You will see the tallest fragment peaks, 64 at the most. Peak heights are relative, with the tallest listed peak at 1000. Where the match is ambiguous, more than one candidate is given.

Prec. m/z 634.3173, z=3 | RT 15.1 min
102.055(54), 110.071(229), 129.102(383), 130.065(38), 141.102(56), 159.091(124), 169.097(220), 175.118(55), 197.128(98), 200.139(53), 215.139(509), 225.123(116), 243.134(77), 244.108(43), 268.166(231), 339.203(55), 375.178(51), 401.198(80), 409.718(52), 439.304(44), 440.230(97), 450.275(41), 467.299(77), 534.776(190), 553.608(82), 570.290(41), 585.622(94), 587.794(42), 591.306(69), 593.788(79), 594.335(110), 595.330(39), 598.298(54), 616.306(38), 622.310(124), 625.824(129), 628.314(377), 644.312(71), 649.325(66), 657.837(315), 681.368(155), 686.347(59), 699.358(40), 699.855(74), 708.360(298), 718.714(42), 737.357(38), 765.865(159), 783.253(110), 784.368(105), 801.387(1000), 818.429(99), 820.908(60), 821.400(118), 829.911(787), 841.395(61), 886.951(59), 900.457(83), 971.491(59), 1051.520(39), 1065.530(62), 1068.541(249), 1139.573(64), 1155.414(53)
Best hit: ELGWTPRQDHSSGFRK - 99%
Mods: none | Elemental formula: C83H125N27O25 | Error: -2.1 ppm | Matched intensity: 49% | Cleavages seen: 7 of 15 | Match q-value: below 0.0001 | Species: Akkermansia muciniphila | Measured neutral mass: 1899.930 Da | Order not shown by the fragments: G3-W4, P6-D9, S12-K16
Peak identities: 594.335 is y5, 681.368 is y6, 818.429 is y7, 409.718 is y7 2+, 657.837 is y11 2+, 708.360 is y12 2+, 829.911 is y14 2+, 553.608 is y14 3+, 591.306 is y15 3+, 243.134 is b2, 129.102 is y1-H2O, 649.325 is y11-NH3 2+, 699.358 is y12-H2O 2+, 820.908 is y14-H2O 2+, 821.400 is y14-NH3 2+, 225.123 is b2-H2O, 102.055 is a1, 215.139 is a2, 628.314 is parent-H2O 3+, 244.108 is int(GW), 110.071 is imm. H, 159.091 is imm. W

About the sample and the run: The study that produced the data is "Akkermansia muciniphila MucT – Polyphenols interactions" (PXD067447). The sample under study is from Akkermansia muciniphila ATCC BAA-835. Conditions of this sample: strain: MucT (ATCC BAA-835); material: cells; medium: basal medium; treatment: vehicle control; time: 21 h. Digestion protease: trypsin. Mass spectrometer: Orbitrap Exploris 480. Fragmentation method: HCD.